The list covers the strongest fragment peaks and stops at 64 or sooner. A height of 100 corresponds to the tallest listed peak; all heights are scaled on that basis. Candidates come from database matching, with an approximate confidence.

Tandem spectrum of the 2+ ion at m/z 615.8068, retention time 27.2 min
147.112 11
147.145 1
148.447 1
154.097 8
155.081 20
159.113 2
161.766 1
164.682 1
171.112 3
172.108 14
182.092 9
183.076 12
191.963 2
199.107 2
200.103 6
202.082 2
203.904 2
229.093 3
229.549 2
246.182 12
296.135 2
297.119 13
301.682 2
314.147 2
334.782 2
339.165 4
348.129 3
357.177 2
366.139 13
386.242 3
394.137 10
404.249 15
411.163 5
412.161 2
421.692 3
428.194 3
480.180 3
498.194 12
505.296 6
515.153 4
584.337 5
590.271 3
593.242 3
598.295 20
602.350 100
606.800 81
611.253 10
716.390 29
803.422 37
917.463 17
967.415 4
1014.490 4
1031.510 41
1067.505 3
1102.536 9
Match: QANNSNPTGTVK (0.99)
Chemical formula: C49H83N17O20 | Calculated mass: 1229.6000 Da | Error: -0.8 ppm | Bonds covered: 10 of 11 | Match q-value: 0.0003
Fragment annotation:
* 147.112 = y1+
* 171.112 = internal PT-CO
* 172.108 = a2+
* 182.092 = b2-H2O+
* 183.076 = b2-NH3+
* 199.107 = internal PT
* 200.103 = b2+
* 202.082 = internal NS
* 229.093 = internal NN
* 246.182 = y2+
* 296.135 = b3-H2O+
* 297.119 = b3-NH3+
* 301.682 = y6++
* 314.147 = b3+
* 357.177 = internal PTGT
* 386.242 = y4-H2O+
* 404.249 = y4+
* 411.163 = b4-NH3+
* 428.194 = b4+
* 498.194 = b5-NH3+
* 505.296 = y5+
* 584.337 = y6-H2O+
* 602.350 = y6+
* 606.800 = p-H2O++
* 611.253 = b6-H2O+
* 716.390 = y7+
* 803.422 = y8+
* 917.463 = y9+
* 967.415 = b10-H2O+
* 1014.490 = y10-NH3+
* 1031.510 = y10+
* 1102.536 = y11+

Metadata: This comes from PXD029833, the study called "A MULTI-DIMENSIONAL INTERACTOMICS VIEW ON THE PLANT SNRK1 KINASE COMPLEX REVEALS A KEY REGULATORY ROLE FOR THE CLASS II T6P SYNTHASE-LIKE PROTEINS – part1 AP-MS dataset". The sample is from Arabidopsis thaliana. The digestion used trypsin.